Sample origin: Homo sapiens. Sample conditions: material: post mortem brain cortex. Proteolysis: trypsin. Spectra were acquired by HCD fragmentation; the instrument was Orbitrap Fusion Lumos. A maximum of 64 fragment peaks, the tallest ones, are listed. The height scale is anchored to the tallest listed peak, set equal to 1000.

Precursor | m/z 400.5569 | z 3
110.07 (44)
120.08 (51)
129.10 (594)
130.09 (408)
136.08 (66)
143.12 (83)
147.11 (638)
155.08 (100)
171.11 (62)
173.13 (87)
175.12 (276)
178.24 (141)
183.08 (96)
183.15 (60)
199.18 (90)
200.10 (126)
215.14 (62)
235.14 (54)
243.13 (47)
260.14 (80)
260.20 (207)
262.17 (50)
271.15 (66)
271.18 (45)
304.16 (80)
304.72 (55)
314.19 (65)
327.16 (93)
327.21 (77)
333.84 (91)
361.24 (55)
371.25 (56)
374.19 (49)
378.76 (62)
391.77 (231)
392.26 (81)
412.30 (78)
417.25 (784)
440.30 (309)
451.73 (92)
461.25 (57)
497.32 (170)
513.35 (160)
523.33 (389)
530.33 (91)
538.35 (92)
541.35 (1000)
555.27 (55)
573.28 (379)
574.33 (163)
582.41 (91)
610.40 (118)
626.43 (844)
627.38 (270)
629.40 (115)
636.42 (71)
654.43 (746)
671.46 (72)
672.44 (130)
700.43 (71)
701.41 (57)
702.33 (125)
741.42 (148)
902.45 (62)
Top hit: AQMKNPILER (99%)
Formula: C51H90N16O15S
Monoisotopic mass: 1198.6492 Da
Precursor error: -0.3 ppm
Share of listed intensity explained: 22%
Bonds covered: 7 of 9
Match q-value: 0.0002
Protein match: Syntaxin-binding protein 1 (STXBP1, P61764)
Taxon: Homo sapiens
Matched peaks: 175.12 -> y(1), 183.08 -> b(2)-NH3, 200.10 -> b(2), 304.16 -> y(2), 314.19 -> y(5)²⁺, 327.16 -> b(6)-NH3²⁺, 374.19 -> internal MKN, 417.25 -> y(3), 530.33 -> y(4), 555.27 -> b(5)-H2O, 573.28 -> b(5), 627.38 -> y(5), 741.42 -> y(6)
Probable co-eluting peptide: RGILTLK (2+, m/z 400.77): 147.11 -> y(1), 260.20 -> y(2), 327.21 -> b(3), 361.24 -> y(3), 440.30 -> b(4), 541.35 -> b(5), 654.43 -> b(6)